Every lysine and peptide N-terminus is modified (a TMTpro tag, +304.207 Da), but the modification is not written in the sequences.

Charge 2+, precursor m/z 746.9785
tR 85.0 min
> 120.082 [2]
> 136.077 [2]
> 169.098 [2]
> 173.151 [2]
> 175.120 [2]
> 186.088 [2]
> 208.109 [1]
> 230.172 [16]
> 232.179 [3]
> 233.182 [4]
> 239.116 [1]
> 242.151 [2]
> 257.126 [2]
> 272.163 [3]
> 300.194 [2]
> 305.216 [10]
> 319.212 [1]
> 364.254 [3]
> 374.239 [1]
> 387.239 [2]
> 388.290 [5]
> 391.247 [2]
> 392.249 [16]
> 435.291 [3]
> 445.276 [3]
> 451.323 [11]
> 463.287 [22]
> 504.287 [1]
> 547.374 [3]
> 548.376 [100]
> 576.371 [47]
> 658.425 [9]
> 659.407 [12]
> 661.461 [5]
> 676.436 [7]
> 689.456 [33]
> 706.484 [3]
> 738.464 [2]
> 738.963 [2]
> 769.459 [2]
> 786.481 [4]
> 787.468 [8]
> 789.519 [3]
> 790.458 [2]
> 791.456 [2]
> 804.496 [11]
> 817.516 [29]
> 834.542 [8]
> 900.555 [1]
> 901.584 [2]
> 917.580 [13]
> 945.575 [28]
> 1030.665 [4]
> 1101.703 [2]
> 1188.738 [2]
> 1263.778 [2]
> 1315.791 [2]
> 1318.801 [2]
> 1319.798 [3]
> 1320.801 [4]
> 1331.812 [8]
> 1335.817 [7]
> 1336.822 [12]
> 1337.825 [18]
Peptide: SALIQQPK
Match confidence: very high
Modified residues: only the fixed ones
Formula: C55[13C]14H119N13[15N]4O18
Calculated mass: 1491.9270 Da
Share of listed intensity explained: 74%
Bonds covered: 7 of 7
Protein match: Peptidyl-glycine alpha-amidating monooxygenase (Pam, P97467)
Location: 375-382
Species: Mus musculus
Measured neutral mass: 1491.942 Da
Matched peaks: 242.151 int. IQ, 257.126 int. QQ, 305.216 cleaved tag, 364.254 a1, 392.249 b1, 435.291 a2, 445.276 b2-H2O, 451.323 y1, 463.287 b2, 548.376 y2, 576.371 b3, 658.425 y3-H2O, 659.407 y3-NH3, 661.461 a4, 676.436 y3, 689.456 b4, 738.464 precursor-NH3(2+), 738.963 precursor-NH3(2+) iso1, 786.481 y4-H2O, 787.468 y4-NH3, 789.519 a5, 804.496 y4, 817.516 b5, 900.555 y5-NH3, 917.580 y5, 945.575 b6, 1030.665 y6, 1101.703 y7

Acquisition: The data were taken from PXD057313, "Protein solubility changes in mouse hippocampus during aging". Organism: Mus musculus. The study examines how protein solubility changes in the mouse hippocampus during aging, profiling soluble and insoluble protein fractions. Samples from different ages and fractions were labelled with 18-plex TMT, pooled, and fractionated by basic pH reverse phase chromatography, so each run holds all conditions. Sample details: run type: fraction series; material: hippocampus; fraction: 7. Proteolytic enzyme: trypsin. MS/MS on Orbitrap Exploris 480, fragmentation by HCD.